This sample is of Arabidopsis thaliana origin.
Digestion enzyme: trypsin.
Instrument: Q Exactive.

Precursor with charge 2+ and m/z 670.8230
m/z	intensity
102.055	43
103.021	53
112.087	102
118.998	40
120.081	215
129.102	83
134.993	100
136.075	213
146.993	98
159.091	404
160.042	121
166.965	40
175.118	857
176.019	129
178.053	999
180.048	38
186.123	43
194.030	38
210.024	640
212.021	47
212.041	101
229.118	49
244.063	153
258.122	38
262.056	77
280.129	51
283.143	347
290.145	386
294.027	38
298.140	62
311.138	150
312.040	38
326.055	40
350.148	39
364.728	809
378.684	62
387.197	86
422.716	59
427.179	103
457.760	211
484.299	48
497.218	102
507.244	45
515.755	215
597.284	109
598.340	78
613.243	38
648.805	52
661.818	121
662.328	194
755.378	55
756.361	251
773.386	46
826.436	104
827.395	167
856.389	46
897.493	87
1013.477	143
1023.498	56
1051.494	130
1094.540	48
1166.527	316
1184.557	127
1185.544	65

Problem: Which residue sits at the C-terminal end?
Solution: Arginine [R].

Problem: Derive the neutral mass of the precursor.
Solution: From (m/z − 1.00728) × 2 we get 1339.631 Da.

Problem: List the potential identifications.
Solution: FYWAPTREDR 99%

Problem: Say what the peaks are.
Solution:
102.055 imm E
112.087 imm R-17
120.081 imm F
136.075 imm Y
159.091 imm W
175.118 y1
258.122 internal WA
283.143 a2
290.145 y2
311.138 b2
350.148 internal YW
378.684 y6-17(2+)
387.197 y6(2+)
422.716 y7(2+)
497.218 b3
507.244 y8-17(2+)
515.755 y8(2+)
597.284 y9(2+)
661.818 prec-18(2+)
755.378 y6-18
756.361 y6-17
773.386 y6
827.395 y7-17
1013.477 y8-17
1023.498 a8
1051.494 b8
1166.527 b9

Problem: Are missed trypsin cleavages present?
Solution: Missed cleavages: 1; C-terminal to R7.